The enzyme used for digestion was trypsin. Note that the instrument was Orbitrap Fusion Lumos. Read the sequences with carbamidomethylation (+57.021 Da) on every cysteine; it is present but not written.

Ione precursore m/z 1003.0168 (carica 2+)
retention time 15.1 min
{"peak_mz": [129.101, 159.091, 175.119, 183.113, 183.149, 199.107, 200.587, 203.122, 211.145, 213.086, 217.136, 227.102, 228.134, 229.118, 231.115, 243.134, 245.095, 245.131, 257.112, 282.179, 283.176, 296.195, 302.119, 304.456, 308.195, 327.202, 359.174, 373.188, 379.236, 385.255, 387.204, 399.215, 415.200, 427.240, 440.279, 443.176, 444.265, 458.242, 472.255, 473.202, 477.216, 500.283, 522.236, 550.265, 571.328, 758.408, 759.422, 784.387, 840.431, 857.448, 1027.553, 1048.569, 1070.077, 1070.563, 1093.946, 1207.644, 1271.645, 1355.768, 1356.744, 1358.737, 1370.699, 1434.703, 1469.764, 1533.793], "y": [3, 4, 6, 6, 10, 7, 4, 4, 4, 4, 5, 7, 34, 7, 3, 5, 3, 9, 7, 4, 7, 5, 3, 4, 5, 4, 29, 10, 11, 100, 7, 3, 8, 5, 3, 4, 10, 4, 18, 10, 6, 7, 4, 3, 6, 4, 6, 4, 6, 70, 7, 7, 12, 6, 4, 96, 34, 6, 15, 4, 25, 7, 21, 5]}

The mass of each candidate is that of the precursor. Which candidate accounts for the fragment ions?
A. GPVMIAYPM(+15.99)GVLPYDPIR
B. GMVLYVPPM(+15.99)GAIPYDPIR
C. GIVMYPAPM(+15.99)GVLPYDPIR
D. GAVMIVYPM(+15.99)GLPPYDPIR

(D)
Matched b and y ions by option: 3 for A, 4 for B, 3 for C and 12 for D.

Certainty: very strong
Annotated peaks:
175.119: y_1
183.149: LP-CO internal
203.122: VM-CO internal
211.145: LP internal
213.086: DP internal
217.136: MI-CO internal
228.134: b_3
231.115: VM internal
245.095: PM(+15.99) internal
245.131: MI internal
302.119: PM(+15.99)G internal
308.195: LPP internal
359.174: b_4
385.255: y_3
415.200: PM(+15.99)GL internal
444.265: a_5
472.255: b_5
473.202: PPYD internal
500.283: y_4
571.328: b_6
840.431: y_7-NH3
857.448: y_7
1027.553: y_9
1207.644: y_11-CH4SO
1271.645: y_11
1370.699: y_12-CH4SO
1434.703: y_12
1533.793: y_13